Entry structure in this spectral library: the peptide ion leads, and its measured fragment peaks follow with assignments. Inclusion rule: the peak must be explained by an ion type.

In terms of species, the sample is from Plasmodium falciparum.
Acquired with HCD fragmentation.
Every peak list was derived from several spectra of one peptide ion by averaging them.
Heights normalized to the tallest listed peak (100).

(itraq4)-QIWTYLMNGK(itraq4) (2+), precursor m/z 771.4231
136.076,25 imm(Y)
145.108,37 tag ion
159.092,14 imm(W)
245.173,16 a1
273.168,100 b1
291.215,39 y1
348.237,39 y2
358.258,12 a2
386.253,52 b2
445.253,9 y3-NH3
462.280,48 y3
544.337,18 a3
572.332,20 b3
593.321,53 y4
655.369,26 b4-H2O
673.380,13 b4
706.404,42 y5
762.414,13 p-H2O 2+
762.912,32 p-NH3 2+
818.435,14 b5-H2O
836.445,12 b5
869.467,40 y6
949.529,11 b6
970.516,58 y7
1139.570,7 y8-NH3
1156.595,46 y8
1269.678,19 y9
Match confidence: confident

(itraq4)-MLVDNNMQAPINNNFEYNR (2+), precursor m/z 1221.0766
136.076,42 imm(Y)
145.108,100 tag ion
175.119,53 y1
202.082,14 internal-DN-CO
228.134,21 internal-IN
229.093,47 internal-NN
230.077,15 internal-DN
248.155,29 a1
276.150,78 b1
289.162,12 y2
325.186,13 internal-PIN
343.135,12 internal-NNN
389.234,86 b2
452.225,35 y3
488.301,57 b3
603.330,78 b4
717.372,33 b5
831.415,51 b6
962.455,26 b7
1070.466,16 y8
1090.519,13 b8
1280.600,67 y10
1351.634,22 y11
1352.635,26 y11 isotope
Match confidence: confident

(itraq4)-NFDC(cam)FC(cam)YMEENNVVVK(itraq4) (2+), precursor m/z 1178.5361
136.076,21 imm(Y)
145.108,27 tag ion
244.093,11 internal-EN
259.153,21 b1
291.216,100 y1
390.285,47 y2
406.224,10 b2
489.354,28 y3
521.250,45 b3
588.421,5 y4
653.285,5 a4
681.284,21 b4
988.384,21 b6
1151.442,14 b7
Match confidence: confident

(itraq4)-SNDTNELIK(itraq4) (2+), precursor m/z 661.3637
145.108,23 tag ion
291.215,100 y1
404.298,62 y2
461.211,98 b3
517.383,35 y3
628.420,12 y4-H2O
646.424,11 y4
652.363,31 p-H2O 2+
652.855,45 p-NH3 2+
676.300,12 b5
760.471,13 y5
805.341,33 b6
861.514,57 y6
918.430,20 b7
1031.509,16 b8
Match confidence: confident